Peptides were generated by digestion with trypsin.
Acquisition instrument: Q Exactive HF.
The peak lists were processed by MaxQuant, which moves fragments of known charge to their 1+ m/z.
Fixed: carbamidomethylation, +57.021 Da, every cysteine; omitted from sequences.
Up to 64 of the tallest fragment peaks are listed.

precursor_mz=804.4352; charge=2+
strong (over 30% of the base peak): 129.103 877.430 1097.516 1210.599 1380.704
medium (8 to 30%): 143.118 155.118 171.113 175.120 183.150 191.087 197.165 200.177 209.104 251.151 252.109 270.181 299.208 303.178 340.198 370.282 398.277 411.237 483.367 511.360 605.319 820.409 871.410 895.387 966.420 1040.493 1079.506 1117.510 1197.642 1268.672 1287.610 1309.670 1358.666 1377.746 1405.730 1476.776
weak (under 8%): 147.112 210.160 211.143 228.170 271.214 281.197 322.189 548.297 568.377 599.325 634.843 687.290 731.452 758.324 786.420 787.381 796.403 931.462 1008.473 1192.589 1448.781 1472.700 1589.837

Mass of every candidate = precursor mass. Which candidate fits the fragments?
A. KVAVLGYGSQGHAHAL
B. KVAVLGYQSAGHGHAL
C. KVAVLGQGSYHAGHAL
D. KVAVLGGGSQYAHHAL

(A)
Looking at matched b and y ions, we get 22 for A, 17 for B, 16 for C and 16 for D.

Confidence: 99%
Peak labels: {"1097.516": "y11", "1210.599": "y12", "877.430": "y9", "1380.704": "y14", "340.198": "y3", "1405.730": "b14", "1268.672": "b13", "1377.746": "a14", "511.360": "b5", "1040.493": "y10", "1309.670": "y13", "370.282": "a4", "483.367": "a5", "209.104": "internal HA", "398.277": "b4", "1079.506": "y11-H2O", "1476.776": "b15", "299.208": "b3", "171.113": "internal VA", "605.319": "y6", "200.177": "a2", "270.181": "internal VAV", "1197.642": "b12", "411.237": "y4", "820.409": "y8", "143.118": "internal VA-CO", "322.189": "y3-H2O", "634.843": "b13++", "228.170": "b2", "281.197": "b3-H2O", "548.297": "y5", "1192.589": "y12-H2O", "210.160": "b2-H2O", "211.143": "b2-NH3", "1448.781": "a15", "599.325": "b12++", "731.452": "b7", "271.214": "a3"}